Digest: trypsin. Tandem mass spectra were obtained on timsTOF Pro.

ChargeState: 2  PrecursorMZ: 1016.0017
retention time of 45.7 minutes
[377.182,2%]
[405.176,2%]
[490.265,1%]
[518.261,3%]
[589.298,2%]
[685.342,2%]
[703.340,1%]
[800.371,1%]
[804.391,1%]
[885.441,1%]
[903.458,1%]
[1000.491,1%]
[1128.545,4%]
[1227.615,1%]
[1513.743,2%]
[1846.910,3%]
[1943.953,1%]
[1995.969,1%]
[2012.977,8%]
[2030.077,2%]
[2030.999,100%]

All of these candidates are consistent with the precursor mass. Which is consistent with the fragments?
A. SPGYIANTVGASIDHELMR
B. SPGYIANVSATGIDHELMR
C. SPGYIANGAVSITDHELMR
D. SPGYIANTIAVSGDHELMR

Chosen: A (SPGYIANTVGASIDHELMR). A count of matched b and y ions gives 14 for A, 9 for B, 9 for C and 11 for D.

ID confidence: 0.99
What each peak is:
- 377.182: a4
- 405.176: b4
- 490.265: a5
- 518.261: b5
- 589.298: b6
- 685.342: y5
- 703.340: b7
- 800.371: y6
- 804.391: b8
- 885.441: b9-H2O
- 903.458: b9
- 1000.491: y8
- 1128.545: y10
- 1227.615: y11
- 1513.743: y14
- 1846.910: y17
- 1943.953: y18
- 2030.999: p